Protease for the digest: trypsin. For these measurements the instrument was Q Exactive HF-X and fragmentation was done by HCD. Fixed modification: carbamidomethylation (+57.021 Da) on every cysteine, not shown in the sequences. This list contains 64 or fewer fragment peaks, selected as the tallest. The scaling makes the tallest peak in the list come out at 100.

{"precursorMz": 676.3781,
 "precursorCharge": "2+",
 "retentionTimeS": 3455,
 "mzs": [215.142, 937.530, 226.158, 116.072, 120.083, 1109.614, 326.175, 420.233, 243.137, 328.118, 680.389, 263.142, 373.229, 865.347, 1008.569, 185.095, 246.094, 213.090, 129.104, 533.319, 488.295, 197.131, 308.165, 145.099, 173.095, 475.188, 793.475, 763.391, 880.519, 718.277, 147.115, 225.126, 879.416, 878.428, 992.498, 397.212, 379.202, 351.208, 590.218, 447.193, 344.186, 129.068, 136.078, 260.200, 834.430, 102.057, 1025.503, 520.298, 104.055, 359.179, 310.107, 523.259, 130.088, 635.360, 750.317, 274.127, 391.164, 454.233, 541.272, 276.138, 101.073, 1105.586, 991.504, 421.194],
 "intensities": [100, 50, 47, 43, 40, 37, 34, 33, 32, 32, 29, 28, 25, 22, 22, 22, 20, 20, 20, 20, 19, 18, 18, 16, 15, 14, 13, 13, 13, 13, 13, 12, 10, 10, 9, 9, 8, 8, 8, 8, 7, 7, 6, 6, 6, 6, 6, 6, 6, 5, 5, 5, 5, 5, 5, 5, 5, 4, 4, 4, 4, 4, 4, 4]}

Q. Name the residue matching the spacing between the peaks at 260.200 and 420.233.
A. Here the gap is 160.033, a match for cysteine (C) with carbamidomethylation with its residue mass of 160.031.

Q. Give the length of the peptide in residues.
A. Peptide length = 12 residues.

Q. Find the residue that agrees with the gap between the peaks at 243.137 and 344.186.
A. Spacing 101.049 -> threonine (T), residue mass 101.048.

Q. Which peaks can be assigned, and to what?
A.
147.115  y(1) +K
260.200  y(2) +I
420.233  y(3) +C
533.319  y(4) +I
680.389  y(5) +F
793.475  y(6) +L
937.530  y(8) +GS
1008.569  y(9) +A
1109.614  y(10) +T
243.137  b(2) +EI
344.186  b(3) +T
129.104  y(1)-H2O
130.088  y(1)-NH3
225.126  b(2)-H2O
326.175  b(3)-H2O
397.212  b(4)-H2O
454.233  b(5)-H2O
541.272  b(6)-H2O
102.057  a(1)
215.142  a(2)
101.073  internal AG-CO
129.068  internal AG
145.099  internal TA-CO
173.095  internal TA
274.127  internal IC
421.194  internal FIC
120.083  immonium F

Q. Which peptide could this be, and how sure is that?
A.
* EITAGSLFICIK (secure)
Likely co-fragmented peptide: DPDFDQFPKFP (2+, m/z 676.82): y(1) 116.072, b(2) 213.090, y(2) 263.142, b(3) 328.118, b(4) 475.188, y(4) 488.295, b(5) 590.218, y(5) 635.360, b(6) 718.277, b(7) 865.347